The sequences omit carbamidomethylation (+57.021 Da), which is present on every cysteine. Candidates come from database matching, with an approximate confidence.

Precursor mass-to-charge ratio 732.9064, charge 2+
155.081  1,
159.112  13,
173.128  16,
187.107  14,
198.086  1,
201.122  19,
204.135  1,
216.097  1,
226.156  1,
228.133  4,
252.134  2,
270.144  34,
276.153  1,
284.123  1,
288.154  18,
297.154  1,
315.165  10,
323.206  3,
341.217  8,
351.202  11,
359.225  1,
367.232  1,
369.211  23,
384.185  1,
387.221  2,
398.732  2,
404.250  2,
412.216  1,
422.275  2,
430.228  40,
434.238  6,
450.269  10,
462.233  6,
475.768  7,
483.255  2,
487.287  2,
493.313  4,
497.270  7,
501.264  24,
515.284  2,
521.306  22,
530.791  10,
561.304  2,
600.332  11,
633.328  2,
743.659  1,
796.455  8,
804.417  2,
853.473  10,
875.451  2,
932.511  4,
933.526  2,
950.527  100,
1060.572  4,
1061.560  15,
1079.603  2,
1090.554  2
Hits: {"SLSVQPGPVVAPGEK": "99%"}
Modifications: none
Calculated monoisotopic mass: 1463.7984 Da
Error: -0.1 ppm
Explained intensity: 90%
Precursor neutral mass: 1463.798 Da
Order taken from the database: S1-L2, P8-V9, P12-G13, E14-K15
Peak labels:
internal PG	155.081
internal SV-CO	159.112
a2	173.128
internal SV	187.107
b2	201.122
internal VQ	228.133
internal PGP	252.134
b3-H2O	270.144
y2	276.153
internal PGE	284.123
b3	288.154
y3-H2O	315.165
internal PGPV	351.202
a4	359.225
internal PVVA	367.232
b4-H2O	369.211
b4	387.221
y8++	398.732
y4-H2O	412.216
y4	430.228
internal PGPVV	450.269
y10++	475.768
y5-H2O	483.255
a5	487.287
b5-H2O	497.270
y5	501.264
b5	515.284
internal PGPVVA	521.306
y11-H2O++	530.791
y6	600.332
y8	796.455
y9	853.473
y10-H2O	932.511
y10	950.527
y11-H2O	1060.572
y11-NH3	1061.560

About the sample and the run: The sample was sourced from Homo sapiens. Sample conditions: material: monocyte culture supernatant (secretome); method: SDS-PAGE in-gel digest, nanoLC-MS/MS Q Exactive HCD, label-free. Fragmentation type: HCD.